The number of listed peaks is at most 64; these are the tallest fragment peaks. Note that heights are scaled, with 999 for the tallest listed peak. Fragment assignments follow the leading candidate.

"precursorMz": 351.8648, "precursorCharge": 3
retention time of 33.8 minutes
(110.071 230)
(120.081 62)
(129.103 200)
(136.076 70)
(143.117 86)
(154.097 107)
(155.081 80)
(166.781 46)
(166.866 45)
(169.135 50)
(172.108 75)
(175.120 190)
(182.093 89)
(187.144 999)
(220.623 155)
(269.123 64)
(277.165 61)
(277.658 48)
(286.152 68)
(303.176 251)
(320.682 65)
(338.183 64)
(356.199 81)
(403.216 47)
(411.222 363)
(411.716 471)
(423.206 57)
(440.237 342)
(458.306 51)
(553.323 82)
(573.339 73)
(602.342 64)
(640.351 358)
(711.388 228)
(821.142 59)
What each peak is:
* 175.120 = y1
* 303.176 = y2
* 440.237 = y3
* 220.623 = y3^2
* 553.323 = y4
* 277.165 = y4^2
* 640.351 = y5
* 320.682 = y5^2
* 711.388 = y6
* 356.199 = y6^2
* 286.152 = y2-NH3
* 423.206 = y3-NH3
* 411.222 = y7-H2O^2
* 411.716 = y7-NH3^2
* 187.144 = a2
* 338.183 = int(SLH)
* 110.071 = imm(H)
Matches:
1) TLQASLHQR, probability 0.99
Modified residues: none; Formula: C44H76N16O14; Theoretical neutral mass: 1052.5727 Da; Mass error: -0.1 ppm; Backbone bonds with an ion: 6 of 8; Protein match: Early endosome antigen 1 (Eea1, Q8BL66); Position in protein: 334-342; Species: Mus musculus; Observed mass: 1052.573 Da; Residues the ladder does not order: T1-Q3

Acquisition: The sample was obtained from Mus musculus. Digestion enzyme: trypsin. Instrument used: Orbitrap Exploris 480. Fragmentation used: HCD.